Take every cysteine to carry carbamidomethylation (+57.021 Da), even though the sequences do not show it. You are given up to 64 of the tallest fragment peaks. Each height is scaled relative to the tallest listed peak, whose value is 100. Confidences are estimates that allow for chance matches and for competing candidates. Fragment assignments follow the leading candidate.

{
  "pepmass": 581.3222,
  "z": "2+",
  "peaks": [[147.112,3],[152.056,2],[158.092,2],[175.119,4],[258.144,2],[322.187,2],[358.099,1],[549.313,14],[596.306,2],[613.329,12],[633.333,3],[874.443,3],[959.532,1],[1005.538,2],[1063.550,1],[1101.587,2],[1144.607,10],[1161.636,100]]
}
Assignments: 175.12: y1 +R | 549.31: y5 | 1005.54: y9 | 613.33: b5 | 874.44: b8 +FGG | 158.09: y1-17 | 596.31: b5-17 | 1161.64: p
Candidate: REIVDFGGLR
Assignment confidence: very likely, 90%
Modifications: none
Theoretical neutral mass: 1160.6302 Da
Precursor mass error: -0.3 ppm
Explained intensity: 84%
Bond coverage: 4 of 9
Protein match: Guanyl-specific ribonuclease pgl-1 (pgl-1, Q9TZQ3)
Taxon: Caenorhabditis elegans
Precursor neutral mass: 1160.630 Da

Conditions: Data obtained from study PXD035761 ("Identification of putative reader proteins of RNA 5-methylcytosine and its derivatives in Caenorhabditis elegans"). Species: Caenorhabditis elegans. Recorded for this sample: material: whole worm lysate, RNA bait pulldown; time: gravid adult; medium: NGM plates with E. coli HB101. Digestion: trypsin. Mass spectrometer used: Q Exactive. Where isotope peaks gave a fragment's charge, it was converted to its singly charged m/z.